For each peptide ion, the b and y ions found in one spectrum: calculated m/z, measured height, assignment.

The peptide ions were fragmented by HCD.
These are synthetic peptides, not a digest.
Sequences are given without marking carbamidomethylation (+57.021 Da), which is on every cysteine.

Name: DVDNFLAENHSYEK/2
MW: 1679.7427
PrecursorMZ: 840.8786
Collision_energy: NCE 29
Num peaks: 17
147.113 10 y1
215.103 29 b2
276.155 9 y2
330.130 17 b3
444.173 23 b4
526.251 27 y4
591.241 46 b5
619.296 5 y10++
663.310 7 y5
676.318 8 y11++
733.831 28 y12++
777.353 32 y6
906.395 34 y7
977.432 100 y8
1090.516 70 y9
1237.585 23 y10
1351.628 8 y11

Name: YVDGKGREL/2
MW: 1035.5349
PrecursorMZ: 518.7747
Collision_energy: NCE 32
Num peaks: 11
263.139 15 b2
330.195 11 y6++
378.166 6 b3
387.709 31 y7++
437.243 17 y8++
453.227 3 b8++
474.267 19 y4
602.362 7 y5
659.383 44 y6
774.410 100 y7
873.479 11 y8

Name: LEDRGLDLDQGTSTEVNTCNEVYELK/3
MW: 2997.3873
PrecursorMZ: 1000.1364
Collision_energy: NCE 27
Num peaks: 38
147.113 19 y1
243.134 10 b2
260.197 34 y2
389.239 22 y3
514.262 12 b4
527.747 4 y8++
552.303 59 y4
571.283 3 b5
578.271 8 y9++
606.796 12 b11++
635.293 7 y10++
651.371 19 y5
657.320 20 b12++
684.367 15 b6
684.827 5 y11++
700.836 4 b13++
780.414 7 y6
799.394 38 b7
815.881 14 b15++
865.416 5 b16++
894.457 22 y7
912.479 34 b8
972.961 5 b18++
1027.505 45 b9
1054.487 46 y8
1155.564 72 b10
1174.519 6 b21++
1212.585 21 b11
1269.578 100 y10
1313.633 27 b12
1368.646 48 y11
1400.665 12 b13
1497.689 14 y12
1501.713 7 b14
1598.737 7 y13
1630.755 18 b15
1685.769 5 y14
1729.824 8 b16

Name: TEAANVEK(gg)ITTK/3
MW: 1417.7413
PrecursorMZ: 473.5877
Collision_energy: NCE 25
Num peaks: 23
147.113 8 y1
231.098 55 b2
248.160 12 y2
302.135 8 b3
349.208 27 y3
352.719 6 y5++
373.172 4 b4
417.240 3 y6++
462.292 24 y4
466.774 10 y7++
479.235 2 b8++
487.215 15 b5
523.796 21 y8++
559.314 19 y9++
586.301 13 b10++
594.833 100 y10++
659.354 17 y11++
704.430 45 y5
715.326 1 b7
833.473 52 y6
932.541 14 y7
957.464 3 b8
1046.584 8 y8

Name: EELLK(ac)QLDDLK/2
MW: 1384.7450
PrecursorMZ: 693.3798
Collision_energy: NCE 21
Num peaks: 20
147.113 26 y1
259.092 24 b2
260.197 13 y2
372.177 33 b3
375.224 15 y3
451.253 13 y7++
485.261 14 b4
490.251 27 y4
507.795 27 y8++
564.337 72 y9++
603.335 41 y5
655.366 19 b5
731.393 86 y6
783.425 5 b6
896.509 5 b7
901.499 100 y7
1011.536 5 b8
1014.583 45 y8
1127.667 26 y9
1239.647 13 b10

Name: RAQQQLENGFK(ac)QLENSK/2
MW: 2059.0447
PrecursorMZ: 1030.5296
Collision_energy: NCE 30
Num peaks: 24
147.113 16 y1
234.145 48 y2
348.188 100 y3
477.230 66 y4
484.263 18 b4
590.314 64 y5
612.321 18 b5
671.847 17 b11++
718.373 27 y6
725.405 49 b6
792.418 13 b13++
854.448 83 b7
888.479 37 y7
957.477 28 b16++
968.491 58 b8
1025.512 18 b9
1092.568 13 y9
1172.581 77 b10
1206.611 30 y10
1342.686 88 b11
1470.745 63 b12
1583.829 45 b13
1712.871 58 b14
1826.914 11 b15

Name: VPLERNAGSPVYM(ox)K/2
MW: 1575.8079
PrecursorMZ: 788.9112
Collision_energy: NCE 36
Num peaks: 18
147.113 40 y1
197.128 23 b2
294.148 53 y2
439.255 3 b4
457.212 37 y3
462.749 15 b9++
511.275 50 b10++
560.809 24 b11++
595.356 10 b5
653.333 12 y5
709.399 7 b6
739.377 15 y13++
837.458 12 b8
924.490 81 b9
1021.543 29 b10
1120.611 100 b11
1267.610 3 y11
1283.674 37 b12

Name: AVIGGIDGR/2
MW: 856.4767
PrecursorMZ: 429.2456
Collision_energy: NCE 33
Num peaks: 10
171.113 28 b2
175.119 15 y1
232.140 33 y2
341.218 2 b4
347.167 5 y3
460.251 3 y4
517.273 17 y5
574.294 100 y6
687.378 58 y7
786.447 1 y8

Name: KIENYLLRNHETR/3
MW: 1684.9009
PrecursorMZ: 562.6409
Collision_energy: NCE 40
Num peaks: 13
175.119 62 y1
242.186 5 b2
276.167 73 y2
371.229 3 b3
405.209 8 y3
463.252 5 y7++
519.794 6 y8++
542.268 9 y4
601.325 9 y9++
656.311 14 y5
658.347 35 y10++
722.868 100 y11++
779.410 80 y12++

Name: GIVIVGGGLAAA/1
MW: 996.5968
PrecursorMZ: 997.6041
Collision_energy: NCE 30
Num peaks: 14
171.113 10 b2
232.129 3 y3
270.181 100 b3
383.265 67 b4
482.334 22 b5
516.278 8 y7
539.355 7 b6
596.377 11 b7
615.346 10 y8
653.398 41 b8
728.430 2 y9
766.482 16 b9
837.519 12 b10
908.556 4 b11

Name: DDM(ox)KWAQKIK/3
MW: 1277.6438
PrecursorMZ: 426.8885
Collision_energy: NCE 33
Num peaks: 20
147.113 100 y1
194.650 2 y3++
231.061 36 b2
258.679 2 y4++
260.197 51 y2
294.197 18 y5++
346.639 7 b5++
378.097 11 b3
387.237 18 y6++
388.292 44 y3
451.285 33 y7++
506.192 4 b4
516.350 36 y4
524.802 42 y8++
582.316 20 y9++
587.388 49 y5
692.271 4 b5
763.308 2 b6
773.467 31 y6
901.562 4 y7

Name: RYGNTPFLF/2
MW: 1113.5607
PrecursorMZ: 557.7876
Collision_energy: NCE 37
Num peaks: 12
166.086 42 y1
279.170 17 y2
296.646 5 b5++
320.172 1 b2
345.172 1 b6++
377.193 2 b3
491.236 12 b4
523.292 2 y4
592.284 87 b5
689.337 3 b6
836.405 100 b7
949.489 12 b8

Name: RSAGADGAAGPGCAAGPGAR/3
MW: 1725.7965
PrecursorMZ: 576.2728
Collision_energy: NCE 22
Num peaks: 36
175.119 3 y1
200.619 2 y4++
229.130 1 y5++
300.167 2 y7++
308.146 2 b7++
343.664 16 b8++
379.183 27 b9++
380.182 7 y8++
400.230 14 y4
407.694 25 b10++
456.220 4 b11++
457.219 100 y10++
484.731 10 b12++
485.730 78 y11++
521.248 22 y12++
528.289 38 y6
556.767 2 y13++
558.263 4 b6
564.746 20 b13++
585.278 2 y14++
599.326 26 y7
600.265 22 b14++
615.284 9 b7
635.783 24 b15++
664.294 9 b16++
686.322 35 b8
741.331 2 b18++
757.359 45 b9
759.357 14 y8
776.850 1 b19++
814.380 60 b10
816.378 11 y9
913.431 33 y10
968.454 4 b12
970.452 17 y11
1041.489 3 y12

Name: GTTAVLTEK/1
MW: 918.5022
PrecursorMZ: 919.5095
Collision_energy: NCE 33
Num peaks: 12
147.113 23 y1
260.124 14 b3
276.155 25 y2
331.161 93 b4
377.203 88 y3
430.230 62 b5
490.287 100 y4
543.314 12 b6
589.356 29 y5
644.361 9 b7
660.393 16 y6
761.440 7 y7